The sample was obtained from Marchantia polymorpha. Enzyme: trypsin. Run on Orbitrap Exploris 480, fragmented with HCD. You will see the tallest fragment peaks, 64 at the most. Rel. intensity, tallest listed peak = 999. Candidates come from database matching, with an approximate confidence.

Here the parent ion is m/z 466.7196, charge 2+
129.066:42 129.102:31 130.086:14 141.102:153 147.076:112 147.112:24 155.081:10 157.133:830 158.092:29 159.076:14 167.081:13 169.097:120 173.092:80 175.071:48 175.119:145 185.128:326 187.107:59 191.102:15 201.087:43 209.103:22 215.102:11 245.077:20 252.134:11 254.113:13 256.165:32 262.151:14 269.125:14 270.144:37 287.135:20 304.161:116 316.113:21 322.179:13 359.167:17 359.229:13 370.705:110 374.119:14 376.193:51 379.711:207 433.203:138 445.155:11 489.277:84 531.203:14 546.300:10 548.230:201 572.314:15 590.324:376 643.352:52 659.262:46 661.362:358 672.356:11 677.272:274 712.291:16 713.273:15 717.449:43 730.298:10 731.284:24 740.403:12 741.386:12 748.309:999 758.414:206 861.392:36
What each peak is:
y1: 175.119
y2: 304.161
y3: 433.203
y4: 548.230
y5: 677.272
y6: 748.309
y7: 861.392
b2: 185.128
b3: 256.165
y1-NH3: 158.092
y2-NH3: 287.135
y4-NH3: 531.203
y5-H2O: 659.262
y6-H2O: 730.298
y6-NH3: 731.284
a2: 157.133
internal AE-CO: 173.092
internal AE: 201.087
internal ED: 245.077
internal AED: 316.113
internal EDE: 374.119
internal AEDE: 445.155
Top hit: ALAEDEER
Conf.: 99%
Lower-ranked matches: -
Mods: none
Monoisotopic mass: 931.4247 Da
Cleavages seen: 7 of 7
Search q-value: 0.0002
Precursor neutral mass: 931.425 Da